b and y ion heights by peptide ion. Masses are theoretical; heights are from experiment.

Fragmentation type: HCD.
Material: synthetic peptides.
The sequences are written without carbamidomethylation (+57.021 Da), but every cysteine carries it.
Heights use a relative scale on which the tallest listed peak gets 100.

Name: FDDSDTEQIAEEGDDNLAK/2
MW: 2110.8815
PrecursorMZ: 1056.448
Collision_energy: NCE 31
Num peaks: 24
147.113 7 y1
218.150 17 y2
263.103 17 b2
331.234 8 y3
378.130 17 b3
445.277 22 y4
465.162 7 b4
560.304 18 y5
580.189 14 b5
675.331 5 y6
681.236 7 b6
732.352 35 y7
810.279 11 b7
861.395 36 y8
938.337 13 b8
990.437 32 y9
1051.422 5 b9
1061.475 100 y10
1122.459 2 b10
1174.559 38 y11
1302.617 15 y12
1431.660 9 y13
1532.708 8 y14
1647.734 3 y15

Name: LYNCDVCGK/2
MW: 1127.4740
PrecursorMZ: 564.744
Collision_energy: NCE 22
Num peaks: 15
204.134 8 y2
277.155 40 b2
364.165 11 y3
391.198 8 b3
426.671 22 y7 2+
463.233 6 y4
508.202 24 y8 2+
551.228 2 b4
578.260 9 y5
666.255 3 b5
738.291 19 y6
765.324 3 b6
852.334 100 y7
925.354 2 b7
1015.397 14 y8

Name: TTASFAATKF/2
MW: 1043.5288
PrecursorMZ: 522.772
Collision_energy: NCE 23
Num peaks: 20
166.086 15 y1
203.103 51 b2
274.140 4 b3
294.181 9 y2
342.689 1 y6 2+
361.172 7 b4
395.229 7 y3
421.724 2 y8 2+
440.232 14 b9 2+
466.266 11 y4
508.240 3 b5
537.303 19 y5
579.277 4 b6
650.314 3 b7
684.372 17 y6
751.362 6 b8
771.404 36 y7
842.441 100 y8
879.457 9 b9
943.488 6 y9

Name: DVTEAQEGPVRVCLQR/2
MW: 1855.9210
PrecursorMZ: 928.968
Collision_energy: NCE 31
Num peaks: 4
175.119 20 y1
542.806 80 y9 2+
706.875 40 y12 2+
871.454 100 y15 2+

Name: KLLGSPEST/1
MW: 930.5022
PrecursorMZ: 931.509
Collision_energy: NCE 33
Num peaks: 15
120.066 2 y1
207.098 4 y2
242.186 7 b2
336.140 3 y3
355.270 24 b3
412.292 15 b4
433.193 100 y4
499.324 98 b5
520.225 19 y5
577.246 4 y6
596.377 5 b6
690.330 16 y7
725.419 17 b7
803.415 7 y8
812.451 16 b8

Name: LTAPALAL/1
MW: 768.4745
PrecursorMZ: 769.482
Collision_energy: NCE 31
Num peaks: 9
203.139 8 y2
286.176 4 b3
316.223 11 y3
383.229 7 b4
454.266 33 b5
484.313 100 y5
555.350 20 y6
567.350 17 b6
638.387 9 b7

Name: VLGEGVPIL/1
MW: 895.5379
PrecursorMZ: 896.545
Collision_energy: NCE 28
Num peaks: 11
213.160 4 b2
245.186 5 y2
270.181 2 b3
342.239 100 y3
399.224 6 b4
441.307 4 y4
456.245 39 b5
555.314 42 b6
652.366 5 b7
684.393 2 y7
765.451 5 b8

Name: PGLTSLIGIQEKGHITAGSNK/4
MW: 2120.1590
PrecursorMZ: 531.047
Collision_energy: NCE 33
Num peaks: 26
147.113 49 y1
155.081 38 b2
261.156 18 y2
268.166 26 b3
348.188 7 y3
369.213 18 b4
405.209 17 y4
456.245 13 b5
476.246 23 y5
506.780 11 y10 2+
518.286 20 y15 3+
569.329 29 b6
571.302 18 y11 2+
577.294 53 y6
635.331 27 y12 2+
690.378 24 y7
691.873 12 y13 2+
716.401 9 b14 2+
720.384 100 y14 2+
776.926 22 y15 2+
827.437 13 y8
833.468 14 y16 2+
884.458 21 y9
927.508 7 y18 2+
1012.553 9 y10
1141.596 7 y11

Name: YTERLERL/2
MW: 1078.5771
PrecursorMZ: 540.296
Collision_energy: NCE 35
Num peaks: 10
132.102 39 y1
265.118 35 b2
288.203 51 y2
343.719 58 y5 2+
408.240 17 y6 2+
417.246 36 y3
474.749 100 b7 2+
530.330 40 y4
550.262 24 b4
792.389 75 b6

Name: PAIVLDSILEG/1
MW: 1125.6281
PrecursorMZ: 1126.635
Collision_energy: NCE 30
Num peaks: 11
169.097 41 b2
282.181 100 b3
318.166 3 y3
381.250 97 b4
494.334 37 b5
609.361 53 b6
696.393 44 b7
746.393 2 y7
809.477 13 b8
922.561 8 b9
1051.603 3 b10

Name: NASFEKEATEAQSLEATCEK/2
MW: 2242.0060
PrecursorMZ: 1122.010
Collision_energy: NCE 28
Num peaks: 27
186.087 31 b2
276.155 10 y2
436.186 68 y3
537.234 54 y4
549.230 38 b5
608.271 96 y5
677.325 12 b6
737.313 59 y6
806.368 100 b7
847.899 62 y15 2+
850.398 15 y7
877.405 86 b8
912.420 13 y16 2+
937.430 64 y8
978.453 37 b9
985.954 46 y17 2+
1029.470 54 y18 2+
1064.989 13 y19 2+
1065.488 50 y9
1107.495 60 b10
1136.525 98 y10
1178.532 14 b11
1265.568 51 y11
1306.591 19 b12
1366.615 74 y12
1437.653 61 y13
1566.695 47 y14

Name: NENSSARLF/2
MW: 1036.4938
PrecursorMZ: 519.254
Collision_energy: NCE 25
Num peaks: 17
166.086 9 y1
244.093 54 b2
279.170 5 y2
358.136 8 b3
380.173 6 b7 2+
397.711 2 y7 2+
435.271 8 y3
436.715 5 b8 2+
445.168 6 b4
462.233 3 y8 2+
506.309 16 y4
593.341 26 y5
680.373 41 y6
759.338 7 b7
794.416 100 y7
872.422 4 b8
923.458 3 y8